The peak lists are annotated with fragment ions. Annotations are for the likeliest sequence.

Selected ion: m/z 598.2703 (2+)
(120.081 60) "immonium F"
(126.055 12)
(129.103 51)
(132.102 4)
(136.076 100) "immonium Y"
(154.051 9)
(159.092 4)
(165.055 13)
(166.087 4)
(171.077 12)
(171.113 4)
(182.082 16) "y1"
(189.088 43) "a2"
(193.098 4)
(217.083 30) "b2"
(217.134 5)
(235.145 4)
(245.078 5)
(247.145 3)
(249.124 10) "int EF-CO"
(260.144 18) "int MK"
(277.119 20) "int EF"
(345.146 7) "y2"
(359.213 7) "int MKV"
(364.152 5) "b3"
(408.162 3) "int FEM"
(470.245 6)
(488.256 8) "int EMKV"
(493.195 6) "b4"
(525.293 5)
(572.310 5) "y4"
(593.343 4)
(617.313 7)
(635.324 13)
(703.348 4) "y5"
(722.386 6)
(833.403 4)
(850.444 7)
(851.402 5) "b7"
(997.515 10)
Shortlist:
1. SEFEMKVYY | 99%
Molecular formula: C56H78N10O17S; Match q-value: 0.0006; Measured neutral mass: 1194.526 Da; Residues whose order the peaks leave open: S1-E2, K6-V7

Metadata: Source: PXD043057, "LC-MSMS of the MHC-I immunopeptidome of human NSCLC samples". Taxon: Homo sapiens. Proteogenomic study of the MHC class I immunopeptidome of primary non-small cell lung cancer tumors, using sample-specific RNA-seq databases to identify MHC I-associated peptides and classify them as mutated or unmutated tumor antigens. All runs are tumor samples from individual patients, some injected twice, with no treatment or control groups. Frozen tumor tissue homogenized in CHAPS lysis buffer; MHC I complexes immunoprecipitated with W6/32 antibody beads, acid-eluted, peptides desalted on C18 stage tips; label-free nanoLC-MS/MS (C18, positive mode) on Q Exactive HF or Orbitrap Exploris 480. Conditions of this sample: material: lung tumor tissue; clinical group: non-small cell lung carcinoma; extract: MHC class I immunoprecipitation (W6/32), eluted peptides. The spectra come from peptides that were not subjected to protease digestion.